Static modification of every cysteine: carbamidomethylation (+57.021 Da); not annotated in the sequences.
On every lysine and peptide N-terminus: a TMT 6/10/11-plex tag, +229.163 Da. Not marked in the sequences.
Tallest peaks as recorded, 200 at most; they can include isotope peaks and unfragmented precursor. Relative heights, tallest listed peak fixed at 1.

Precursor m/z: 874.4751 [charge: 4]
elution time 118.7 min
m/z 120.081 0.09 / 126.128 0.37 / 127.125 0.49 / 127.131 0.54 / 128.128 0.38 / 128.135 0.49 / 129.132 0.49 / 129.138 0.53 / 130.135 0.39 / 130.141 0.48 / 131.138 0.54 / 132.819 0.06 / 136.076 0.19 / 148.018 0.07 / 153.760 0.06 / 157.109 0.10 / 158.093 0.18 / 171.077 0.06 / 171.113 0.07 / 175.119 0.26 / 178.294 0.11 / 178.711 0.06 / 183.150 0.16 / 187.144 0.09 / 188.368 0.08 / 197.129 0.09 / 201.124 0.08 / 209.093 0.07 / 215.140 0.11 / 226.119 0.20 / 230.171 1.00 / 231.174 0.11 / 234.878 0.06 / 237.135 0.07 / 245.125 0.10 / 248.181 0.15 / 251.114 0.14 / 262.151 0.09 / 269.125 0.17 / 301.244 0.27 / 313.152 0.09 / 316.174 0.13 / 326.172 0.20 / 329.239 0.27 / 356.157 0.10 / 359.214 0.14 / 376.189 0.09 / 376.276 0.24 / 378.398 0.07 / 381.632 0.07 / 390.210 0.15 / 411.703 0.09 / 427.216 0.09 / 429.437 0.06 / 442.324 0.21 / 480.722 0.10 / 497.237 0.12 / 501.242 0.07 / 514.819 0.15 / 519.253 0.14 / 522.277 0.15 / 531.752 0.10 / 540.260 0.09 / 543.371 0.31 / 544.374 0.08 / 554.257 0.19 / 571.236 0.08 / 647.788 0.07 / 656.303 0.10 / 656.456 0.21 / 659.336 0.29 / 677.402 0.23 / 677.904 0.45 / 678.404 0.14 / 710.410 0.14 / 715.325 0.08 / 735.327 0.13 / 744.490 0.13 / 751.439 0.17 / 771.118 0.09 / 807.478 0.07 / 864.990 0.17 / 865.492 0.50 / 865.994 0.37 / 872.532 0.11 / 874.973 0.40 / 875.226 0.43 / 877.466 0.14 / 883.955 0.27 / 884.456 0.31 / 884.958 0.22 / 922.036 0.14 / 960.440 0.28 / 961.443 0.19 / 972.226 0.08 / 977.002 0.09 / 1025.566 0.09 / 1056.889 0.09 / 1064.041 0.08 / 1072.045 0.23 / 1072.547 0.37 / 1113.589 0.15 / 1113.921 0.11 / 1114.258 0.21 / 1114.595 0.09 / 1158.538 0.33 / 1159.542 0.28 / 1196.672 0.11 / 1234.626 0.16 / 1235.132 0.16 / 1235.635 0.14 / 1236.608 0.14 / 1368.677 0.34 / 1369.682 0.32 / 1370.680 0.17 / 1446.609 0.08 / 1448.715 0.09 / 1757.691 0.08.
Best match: VLTLSERPLDFLDLERPLPTPQSEEQSR
Confidence: very high, 99%
Other candidates: none found
Modified residues: only the fixed ones
Theoretical neutral mass: 3493.8620 Da
Mass error: +2.7 ppm
Bonds covered: 17 of 27
Source protein: Isoform 2 of Mitochondrial fission factor (Mff, Q6PCP5-2)
Species: Mus musculus
Stretches of unproven order: S5-E6, P8-D10, F11-L12, L14-R16, P17-L18, P19-T20, P21-Q22, S23-E24
Assigned peaks:
* 175.12 = y1
* 262.15 = y2
* 390.21 = y3
* 519.25 = y4
* 735.33 = y6
* 960.44 = y8
* 480.72 = y8(2+)
* 1158.54 = y10
* 1368.68 = y12
* 883.96 = y15(2+)
* 329.24 = b1
* 442.32 = b2
* 543.37 = b3
* 656.46 = b4
* 872.53 = b6
* 514.82 = b7(2+)
* 677.40 = b10(2+)
* 807.48 = b12(2+)
* 864.99 = b13(2+)
* 157.11 = y1-H2O
* 158.09 = y1-NH3
* 245.13 = y2-NH3
* 501.24 = y4-H2O
* 301.24 = a1
* 313.15 = internal-PQS
* 326.17 = internal-PLD
* 376.19 = internal-LDF
* 571.24 = internal-PQSEE
* 120.08 = immonium F
* 230.17 = tag ion
* 126.13 = reporter
* 127.13 = reporter
* 127.13 = reporter
* 128.13 = reporter
* 128.14 = reporter
* 129.13 = reporter
* 129.14 = reporter
* 130.14 = reporter
* 130.14 = reporter
* 131.14 = reporter
* 231.17 = tag ion+i
* 544.37 = b3+i
* 884.46 = y15(2+)+i
* 884.96 = y15(2+)+2i
* 961.44 = y8+i
* 1159.54 = y10+i
* 1369.68 = y12+i
* 1370.68 = y12+2i

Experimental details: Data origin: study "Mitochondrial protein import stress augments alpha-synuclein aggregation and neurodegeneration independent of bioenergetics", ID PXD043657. Organism: Mus musculus. Digestion was done with trypsin. Run on Orbitrap Fusion Lumos.